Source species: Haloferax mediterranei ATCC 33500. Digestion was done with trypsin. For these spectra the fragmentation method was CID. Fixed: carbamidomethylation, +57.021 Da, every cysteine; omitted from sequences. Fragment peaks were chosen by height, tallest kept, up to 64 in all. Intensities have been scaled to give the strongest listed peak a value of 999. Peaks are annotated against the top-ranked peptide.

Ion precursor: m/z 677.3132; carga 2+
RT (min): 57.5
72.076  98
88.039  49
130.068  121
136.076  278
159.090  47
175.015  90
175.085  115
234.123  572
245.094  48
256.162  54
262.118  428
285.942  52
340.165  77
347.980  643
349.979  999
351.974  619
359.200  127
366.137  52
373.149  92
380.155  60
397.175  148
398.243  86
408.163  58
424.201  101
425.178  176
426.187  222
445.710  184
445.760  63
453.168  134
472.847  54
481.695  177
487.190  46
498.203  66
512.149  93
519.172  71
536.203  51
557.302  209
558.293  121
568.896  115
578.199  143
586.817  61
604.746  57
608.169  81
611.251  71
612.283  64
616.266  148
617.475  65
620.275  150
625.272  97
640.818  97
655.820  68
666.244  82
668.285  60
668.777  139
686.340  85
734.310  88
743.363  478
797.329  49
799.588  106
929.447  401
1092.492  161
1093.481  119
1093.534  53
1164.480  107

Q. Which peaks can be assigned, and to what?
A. 234.12 = a2, 743.36 = y7, 262.12 = b2, 929.45 = y8, 136.08 = imm(Y), 557.30 = y5, 425.18 = b3, 1092.49 = b9, 359.20 = y3, 373.15 = int. WGE, 686.34 = y6, 611.25 = b4, 668.29 = b5, 408.16 = b3-NH3, 797.33 = b6, 245.09 = b2-NH3, 159.09 = imm(W)

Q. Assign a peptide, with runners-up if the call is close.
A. NFYWGEPTPSR
Conf.: 99%

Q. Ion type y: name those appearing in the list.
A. y3, y5, y6, y7 and y8.